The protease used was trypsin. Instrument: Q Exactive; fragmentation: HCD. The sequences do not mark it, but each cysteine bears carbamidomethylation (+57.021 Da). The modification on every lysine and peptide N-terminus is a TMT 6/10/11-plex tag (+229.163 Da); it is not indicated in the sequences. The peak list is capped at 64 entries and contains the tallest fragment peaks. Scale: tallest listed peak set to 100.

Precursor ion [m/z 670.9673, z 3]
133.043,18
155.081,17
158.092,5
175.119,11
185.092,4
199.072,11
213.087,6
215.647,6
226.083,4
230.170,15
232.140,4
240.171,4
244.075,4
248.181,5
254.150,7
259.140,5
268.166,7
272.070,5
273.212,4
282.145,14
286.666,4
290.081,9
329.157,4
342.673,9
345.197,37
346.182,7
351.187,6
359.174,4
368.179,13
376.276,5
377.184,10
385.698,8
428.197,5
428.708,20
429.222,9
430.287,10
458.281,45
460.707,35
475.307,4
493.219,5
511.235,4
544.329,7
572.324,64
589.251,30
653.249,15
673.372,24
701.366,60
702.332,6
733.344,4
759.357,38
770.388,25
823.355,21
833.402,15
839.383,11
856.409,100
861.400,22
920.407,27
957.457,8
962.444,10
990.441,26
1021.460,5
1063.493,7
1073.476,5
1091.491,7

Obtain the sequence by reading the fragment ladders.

Given a precursor m/z of 670.9673 and a charge of 3+, the neutral mass equals 2009.880 Da.

y ions read from the C-terminal end; the starting point is water plus a proton (19.018):
y1 175.119: +156.101 = R
y2 232.140: +57.021 = G
y3 346.182: +114.042 = N
y4 493.219: +147.037 = M(+15.99)
y5 653.249: +160.030 = C(+57.02)
y7 823.355: +170.106 = a gap, perhaps A + V, or G + L/I
y8 920.407: +97.052 = P
y9 1021.460: +101.053 = T
Interval from the last y ion to the full peptide (MH+): 989.43 = an unresolved gap

The b ladder begins at 1.007 (a proton) and is read from the N-terminus:
b1 345.197: +344.190 = D with the terminal +229.16
b2 458.281: +113.084 = L/I
b3 572.324: +114.043 = N
b4 701.366: +129.042 = E
b5 861.400: +160.034 = C(+57.02)
b6 990.441: +129.041 = E
b7 1091.491: +101.050 = T

What the steps support is DLNECETP[170.106]CM[Oxidation]NGR; they leave the rest open. Read L as L or I.

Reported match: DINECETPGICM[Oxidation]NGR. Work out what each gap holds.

- GI: calculated 170.106, observed 170.106
The whole peptide comes to 2009.881 Da, against 2009.880 measured.

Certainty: very strong, 99%
Fragment annotation: 175.119 [y1+]; 232.140 [y2+]; 346.182 [y3+]; 493.219 [y4+]; 653.249 [y5+]; 823.355 [y7+]; 920.407 [y8+]; 460.707 [y8++]; 1021.460 [y9+]; 511.235 [y9++]; 345.197 [b1+]; 458.281 [b2+]; 572.324 [b3+]; 701.366 [b4+]; 861.400 [b5+]; 990.441 [b6+]; 1091.491 [b7+]; 158.092 [y1-NH3+]; 329.157 [y3-NH3+]; 429.222 [y4-CH4SO+]; 589.251 [y5-CH4SO+]; 702.332 [y6-CH4SO+]; 759.357 [y7-CH4SO+]; 856.409 [y8-CH4SO+]; 428.708 [y8-CH4SO++]; 957.457 [y9-CH4SO+]; 1073.476 [b7-H2O+]; 430.287 [a2+]; 544.329 [a3+]; 673.372 [a4+]; 833.402 [a5+]; 962.444 [a6+]; 1063.493 [a7+]; 155.081 [int. PG]; 268.166 [int. PGI]; 272.070 [int. EC-H2O]; 290.081 [int. EC]; 428.197 [int. PGIC]; 133.043 [immonium C(cam)]; 230.170 [whole tag]